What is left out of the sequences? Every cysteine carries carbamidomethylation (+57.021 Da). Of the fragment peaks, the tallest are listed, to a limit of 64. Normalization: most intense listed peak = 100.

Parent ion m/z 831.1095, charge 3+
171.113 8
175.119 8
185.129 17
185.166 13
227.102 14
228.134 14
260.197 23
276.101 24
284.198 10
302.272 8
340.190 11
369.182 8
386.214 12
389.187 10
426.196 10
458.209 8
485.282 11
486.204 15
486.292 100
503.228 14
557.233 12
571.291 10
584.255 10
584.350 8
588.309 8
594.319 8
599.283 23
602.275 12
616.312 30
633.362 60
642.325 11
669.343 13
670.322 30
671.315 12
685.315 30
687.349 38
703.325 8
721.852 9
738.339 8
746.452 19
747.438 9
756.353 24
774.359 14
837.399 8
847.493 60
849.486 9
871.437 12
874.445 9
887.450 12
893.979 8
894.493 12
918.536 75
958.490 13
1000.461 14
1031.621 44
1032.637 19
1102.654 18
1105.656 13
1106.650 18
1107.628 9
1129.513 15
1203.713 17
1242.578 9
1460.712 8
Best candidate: SGMLNLAPTSTGSATAIATIFPELK
P(correct): 99%
Chemical formula: C110H183N27O36S
Calculated mass: 2490.3040 Da
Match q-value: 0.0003
Taxon: Ectocarpus siliculosus
Observed mass: 2490.307 Da
Interpreted peaks: 260.197 y2 | 486.292 y4 | 633.362 y5 | 746.452 y6 | 847.493 y7 | 918.536 y8 | 1031.621 y9 | 1102.654 y10 | 1203.713 y11 | 276.101 b3 | 389.187 b4 | 503.228 b5 | 616.312 b6 | 687.349 b7 | 1460.712 b16 | 893.979 y18-H2O^2 | 486.204 b5-NH3 | 599.283 b6-NH3 | 669.343 b7-H2O | 670.322 b7-NH3 | 185.129 internal-LA | 227.102 internal-PE | 228.134 internal-LN | 340.190 internal-PEL

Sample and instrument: The sample material stems from Ectocarpus siliculosus. Experimental condition: strain: Ec32; material: histones from isolated nuclei; extract: acid-extracted histones, SDS-PAGE gel band, protease digest. The enzyme used for digestion was trypsin. Note that the data were acquired on Q Exactive HF-X with HCD fragmentation.